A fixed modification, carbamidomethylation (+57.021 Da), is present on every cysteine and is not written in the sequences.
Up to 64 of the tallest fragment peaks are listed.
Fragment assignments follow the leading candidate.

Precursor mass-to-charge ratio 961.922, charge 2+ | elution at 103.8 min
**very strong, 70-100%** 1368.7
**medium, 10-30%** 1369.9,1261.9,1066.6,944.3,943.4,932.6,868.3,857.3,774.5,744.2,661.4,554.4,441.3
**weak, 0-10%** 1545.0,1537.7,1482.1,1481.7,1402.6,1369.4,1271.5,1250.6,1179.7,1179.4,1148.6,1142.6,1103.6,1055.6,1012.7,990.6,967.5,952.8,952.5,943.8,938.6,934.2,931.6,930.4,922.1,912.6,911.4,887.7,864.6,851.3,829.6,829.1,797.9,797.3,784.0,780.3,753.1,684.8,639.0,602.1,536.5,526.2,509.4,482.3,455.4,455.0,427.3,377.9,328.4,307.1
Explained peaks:
  307.1 y2 +CK
  753.1 y7
  868.3 y8 +D
  967.5 y9 +V
  1066.6 y10 +V
  1179.7 y11 +L
  1250.6 y12 +A
  661.4 y13^2 +A
  602.1 b5
  744.2 b7 +AA
  857.3 b8 +L
  1055.6 b10 +VV
  851.3 y8-NH3
  1402.6 y14-H2O
  938.6 b9-H2O
  1142.6 a11
Proposed peptides:
1. [+42.0106]-SDEEVAALVVDNGSGMCK (99%)
PTMs: acetylation on the N-terminus
Share of listed intensity explained: 26%
Source protein: Actin (AB1Y20_008136, A0AB34JCJ1)
Protein's organism: Prymnesium parvum
Measured neutral mass: 1921.829 Da
Residues whose order the peaks leave open: S1-V5, N12-M16, C17-K18

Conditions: Origin (species): Prymnesium parvum. Recorded for this sample: strain: 12B1; material: lyophilized cell pellet; extract: tryptic peptides (urea/SDS lysate). Proteolytic enzyme: trypsin. Spectra from Orbitrap Fusion, fragmentation method CID. Expect fragment mass errors of up to 0.5 m/z.